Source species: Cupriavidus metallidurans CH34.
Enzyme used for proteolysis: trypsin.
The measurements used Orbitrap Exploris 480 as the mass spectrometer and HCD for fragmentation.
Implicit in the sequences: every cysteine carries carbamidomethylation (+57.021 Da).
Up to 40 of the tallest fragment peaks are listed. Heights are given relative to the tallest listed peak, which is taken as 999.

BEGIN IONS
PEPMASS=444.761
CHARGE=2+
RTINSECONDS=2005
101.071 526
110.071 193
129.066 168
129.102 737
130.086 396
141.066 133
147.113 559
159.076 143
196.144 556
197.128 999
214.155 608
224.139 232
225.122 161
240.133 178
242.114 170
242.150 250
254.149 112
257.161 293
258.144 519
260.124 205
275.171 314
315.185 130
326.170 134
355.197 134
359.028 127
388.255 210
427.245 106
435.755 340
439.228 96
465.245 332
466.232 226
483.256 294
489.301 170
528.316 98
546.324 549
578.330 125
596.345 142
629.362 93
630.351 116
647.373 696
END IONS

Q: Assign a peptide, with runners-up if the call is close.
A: QLTGTLQK
Match probability: 99%

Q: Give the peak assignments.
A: 101.071 = a1, 129.102 = y1-H2O, 130.086 = y1-NH3, 141.066 = int TG-H2O, 147.113 = y1, 159.076 = int TG, 214.155 = a2, 224.139 = b2-H2O, 225.122 = b2-NH3, 242.114 = int TGT-H2O, 242.150 = b2, 257.161 = y2-H2O, 258.144 = y2-NH3, 260.124 = int TGT, 275.171 = y2, 315.185 = y6-H2O 2+, 326.170 = b3-NH3, 388.255 = y3, 435.755 = parent-H2O 2+, 483.256 = b5-H2O, 489.301 = y4, 528.316 = y5-H2O, 546.324 = y5, 596.345 = b6-H2O, 629.362 = y6-H2O, 630.351 = y6-NH3, 647.373 = y6

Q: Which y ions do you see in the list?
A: y1, y2, y3, y4, y5 and y6.

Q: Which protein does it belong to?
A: Glutamate and aspartate transporter subunit periplasmic-binding component of ABC superfamily (gltI, Q1LRE1), residues 25 to 32.